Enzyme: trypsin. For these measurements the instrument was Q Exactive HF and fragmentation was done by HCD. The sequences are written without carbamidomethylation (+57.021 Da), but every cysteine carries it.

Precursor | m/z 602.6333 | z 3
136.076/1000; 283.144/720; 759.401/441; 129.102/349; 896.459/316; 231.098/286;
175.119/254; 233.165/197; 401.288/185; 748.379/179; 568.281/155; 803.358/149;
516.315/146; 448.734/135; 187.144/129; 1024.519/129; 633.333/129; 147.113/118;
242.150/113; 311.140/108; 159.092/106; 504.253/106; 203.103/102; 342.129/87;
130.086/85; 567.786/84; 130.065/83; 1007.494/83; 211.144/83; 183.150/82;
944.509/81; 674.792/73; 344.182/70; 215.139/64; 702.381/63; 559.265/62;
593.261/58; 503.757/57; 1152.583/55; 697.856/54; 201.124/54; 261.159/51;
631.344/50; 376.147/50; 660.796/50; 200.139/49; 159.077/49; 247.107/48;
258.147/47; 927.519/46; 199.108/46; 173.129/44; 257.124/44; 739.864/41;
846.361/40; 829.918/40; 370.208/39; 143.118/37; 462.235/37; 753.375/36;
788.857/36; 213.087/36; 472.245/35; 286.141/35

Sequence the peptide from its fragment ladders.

The neutral mass is 1804.878 Da for the 3+ precursor at m/z 602.6333.

y fragments, read from the C-terminus, starting with one water and one proton (19.018):
y1 175.119: +156.101 = R
y3 401.288: +226.169 = a mass that would fit L/I + L/I
y4 516.315: +115.027 = D
y5 631.344: +115.029 = D
y6 702.381: +71.037 = A
y7 759.401: +57.020 = G
y8 896.459: +137.058 = H
y9 1024.519: +128.060 = Q
y10 1152.583: +128.064 = Q
What remains between the final y ion and the whole peptide (MH+)? 653.30 = a stretch that the mass alone does not identify

Reading, N- to C-terminus: [gap 653.30]QQHGADD[gap 226.169]R (unresolved stretches are given as masses).

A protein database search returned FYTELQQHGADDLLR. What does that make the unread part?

- FYTEL: calculated 653.306, observed 653.30
- LL: calculated 226.168, observed 226.169
The peptide's calculated mass is 1804.874 Da.

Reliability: very strong
Ions assigned: 175.119 is y1 | 401.288 is y3 | 516.315 is y4 | 631.344 is y5 | 702.381 is y6 | 759.401 is y7 | 896.459 is y8 | 448.734 is y8 2+ | 1024.519 is y9 | 1152.583 is y10 | 633.333 is y11 2+ | 697.856 is y12 2+ | 748.379 is y13 2+ | 829.918 is y14 2+ | 311.140 is b2 | 1007.494 is y9-NH3 | 503.757 is y9-H2O 2+ | 504.253 is y9-NH3 2+ | 567.786 is y10-H2O 2+ | 568.281 is y10-NH3 2+ | 739.864 is y13-NH3 2+ | 283.144 is a2 | 203.103 is internal-TE-CO | 213.087 is internal-TE-H2O | 231.098 is internal-TE | 242.150 is internal-LQ | 257.124 is internal-QQ | 344.182 is internal-TEL | 370.208 is internal-LQQ | 136.076 is Y immonium